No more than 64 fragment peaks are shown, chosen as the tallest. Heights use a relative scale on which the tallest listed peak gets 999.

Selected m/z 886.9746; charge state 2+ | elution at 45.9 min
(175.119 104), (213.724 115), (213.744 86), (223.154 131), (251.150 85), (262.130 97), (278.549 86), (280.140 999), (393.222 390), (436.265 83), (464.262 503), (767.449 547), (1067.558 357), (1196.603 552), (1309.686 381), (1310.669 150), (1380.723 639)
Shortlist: {"AAHLAIEGGADGITAHLR": 0.90}
Formula: C76H125N25O24
Precursor mass error: +1.0 ppm
Matched intensity: 92%
Bond coverage: 7 of 17
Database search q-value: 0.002
Measured neutral mass: 1771.935 Da
Fragment matches:
mz,ion
175.119,y_1
223.154,internal HL-CO
251.150,internal HL
262.130,b_3-H2O
280.140,b_3
393.222,b_4
436.265,a_5
464.262,b_5
767.449,y_7
1067.558,y_11
1196.603,y_12
1309.686,y_13
1380.723,y_14

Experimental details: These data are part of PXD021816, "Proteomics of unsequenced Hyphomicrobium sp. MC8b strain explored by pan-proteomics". This sample is of Hyphomicrobium sp. MC8b origin. Experimental condition: strain: MC8b; material: cells; medium: mineral minimal medium; time: exponential phase; genome: PRJEB40967. The protease here was trypsin. These spectra were measured on Q Exactive HF.